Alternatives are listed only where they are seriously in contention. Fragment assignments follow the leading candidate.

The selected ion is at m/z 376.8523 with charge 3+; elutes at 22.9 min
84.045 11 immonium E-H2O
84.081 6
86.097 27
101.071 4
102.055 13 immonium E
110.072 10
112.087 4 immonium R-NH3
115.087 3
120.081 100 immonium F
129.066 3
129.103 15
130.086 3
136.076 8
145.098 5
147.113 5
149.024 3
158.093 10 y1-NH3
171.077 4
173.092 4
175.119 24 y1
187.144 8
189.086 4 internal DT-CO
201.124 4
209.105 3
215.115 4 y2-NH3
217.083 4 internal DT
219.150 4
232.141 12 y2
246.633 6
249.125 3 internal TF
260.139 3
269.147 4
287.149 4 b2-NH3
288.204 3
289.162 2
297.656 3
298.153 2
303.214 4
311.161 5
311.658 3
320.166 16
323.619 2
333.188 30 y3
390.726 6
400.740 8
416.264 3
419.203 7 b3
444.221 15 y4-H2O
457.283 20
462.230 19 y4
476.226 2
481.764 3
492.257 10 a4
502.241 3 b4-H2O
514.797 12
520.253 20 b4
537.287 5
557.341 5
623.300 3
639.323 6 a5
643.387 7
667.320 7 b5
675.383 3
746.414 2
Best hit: FRDTFETGR
Est. probability: 99%
Mods: none; Error: -0.8 ppm; Explained intensity: 55%; Protein match: Methyltransferase FkbM domain-containing protein (FRAAL6433, Q0RBX4); Taxon: Frankia alni; Neutral mass: 1127.535 Da; Stretches of unproven order: F1-D3

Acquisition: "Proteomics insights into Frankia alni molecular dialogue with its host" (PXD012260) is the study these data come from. The biological material was derived from Frankia alni ACN14a. Experimental condition: strain: ACN14a. The enzyme used for digestion was trypsin. Acquired on Q Exactive.